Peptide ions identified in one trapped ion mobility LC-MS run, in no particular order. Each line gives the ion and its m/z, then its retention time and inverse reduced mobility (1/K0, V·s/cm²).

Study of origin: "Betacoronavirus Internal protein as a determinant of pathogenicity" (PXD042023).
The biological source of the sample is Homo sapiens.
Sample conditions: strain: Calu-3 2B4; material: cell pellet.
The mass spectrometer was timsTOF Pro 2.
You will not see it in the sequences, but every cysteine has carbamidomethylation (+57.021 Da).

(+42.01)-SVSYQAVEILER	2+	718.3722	44.7	1.013
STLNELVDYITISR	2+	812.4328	50.3	1.067
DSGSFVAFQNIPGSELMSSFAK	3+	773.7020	53.6	0.919
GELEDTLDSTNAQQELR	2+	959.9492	35.2	1.124
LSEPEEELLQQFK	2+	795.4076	43.7	1.075
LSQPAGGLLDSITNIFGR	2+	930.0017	54.5	1.173
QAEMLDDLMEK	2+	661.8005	38.2	0.961
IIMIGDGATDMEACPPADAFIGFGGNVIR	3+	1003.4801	53.2	1.189
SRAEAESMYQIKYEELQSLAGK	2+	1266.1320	37.5	1.315
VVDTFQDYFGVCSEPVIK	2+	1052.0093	46.8	1.199
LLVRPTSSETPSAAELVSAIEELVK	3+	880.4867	55.8	1.004
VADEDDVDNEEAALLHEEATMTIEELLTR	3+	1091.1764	55.5	1.104
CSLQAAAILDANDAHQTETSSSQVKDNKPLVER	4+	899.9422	31.7	1.097
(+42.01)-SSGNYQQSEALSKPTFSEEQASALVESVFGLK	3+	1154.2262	55.1	1.168
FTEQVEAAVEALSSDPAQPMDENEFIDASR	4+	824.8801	51.4	1.025
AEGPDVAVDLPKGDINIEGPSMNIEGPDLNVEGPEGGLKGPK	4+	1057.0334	46.2	1.128
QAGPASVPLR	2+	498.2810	21.1	0.803
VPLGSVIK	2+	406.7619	26.8	0.756
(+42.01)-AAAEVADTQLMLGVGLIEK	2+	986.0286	56.4	1.266
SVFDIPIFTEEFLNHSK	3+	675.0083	53.3	0.952
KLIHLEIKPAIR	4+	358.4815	26.4	0.748
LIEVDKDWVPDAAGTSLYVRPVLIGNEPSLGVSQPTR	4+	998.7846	49.2	1.035
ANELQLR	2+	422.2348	18.3	0.778
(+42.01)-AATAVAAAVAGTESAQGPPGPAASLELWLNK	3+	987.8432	57.4	1.144
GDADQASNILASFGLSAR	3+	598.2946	49.3	0.875
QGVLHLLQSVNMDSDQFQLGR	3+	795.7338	46.7	0.945
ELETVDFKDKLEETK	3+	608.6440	30.9	0.879